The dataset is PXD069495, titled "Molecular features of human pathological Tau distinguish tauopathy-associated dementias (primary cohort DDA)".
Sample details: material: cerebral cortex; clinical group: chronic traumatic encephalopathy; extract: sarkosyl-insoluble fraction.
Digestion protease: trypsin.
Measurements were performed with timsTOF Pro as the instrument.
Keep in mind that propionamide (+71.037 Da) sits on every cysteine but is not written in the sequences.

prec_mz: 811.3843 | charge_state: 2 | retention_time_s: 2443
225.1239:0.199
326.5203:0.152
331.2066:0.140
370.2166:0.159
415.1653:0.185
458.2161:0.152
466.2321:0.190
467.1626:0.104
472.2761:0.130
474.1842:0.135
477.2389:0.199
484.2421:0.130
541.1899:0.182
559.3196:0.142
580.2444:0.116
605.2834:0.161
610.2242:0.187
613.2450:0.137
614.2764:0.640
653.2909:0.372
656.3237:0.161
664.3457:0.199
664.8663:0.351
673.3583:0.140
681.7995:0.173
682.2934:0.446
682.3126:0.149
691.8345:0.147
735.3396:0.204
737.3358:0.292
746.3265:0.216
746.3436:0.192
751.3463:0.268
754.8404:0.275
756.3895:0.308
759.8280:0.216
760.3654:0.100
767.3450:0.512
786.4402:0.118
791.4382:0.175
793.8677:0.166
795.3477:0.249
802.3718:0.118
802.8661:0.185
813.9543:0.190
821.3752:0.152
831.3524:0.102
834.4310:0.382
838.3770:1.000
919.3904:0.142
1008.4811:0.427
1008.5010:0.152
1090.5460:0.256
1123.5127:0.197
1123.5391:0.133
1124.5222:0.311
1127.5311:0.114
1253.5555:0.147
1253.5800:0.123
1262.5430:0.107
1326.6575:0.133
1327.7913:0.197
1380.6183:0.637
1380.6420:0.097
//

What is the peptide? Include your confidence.
LQQEDGISFEYHR (0.99)

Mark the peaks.
| m/z | ion |
|---|---|
| 751.3463 | y5 |
| 838.3770 | y6 |
| 1008.4811 | y8 |
| 1123.5127 | y9 |
| 1380.6183 | y11 |
| 754.8404 | y12²⁺ |
| 614.2764 | b5 |
| 458.2161 | y3-NH3 |
| 681.7995 | y11-H2O²⁺ |
| 682.2934 | y11-NH3²⁺ |
| 746.3265 | y12-NH3²⁺ |
| 225.1239 | b2-NH3 |
| 653.2909 | b6-H2O |
| 767.3450 | b7-NH3 |
| 802.3718 | precursor-H2O²⁺ |
| 802.8661 | precursor-NH3²⁺ |

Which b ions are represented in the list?
b5.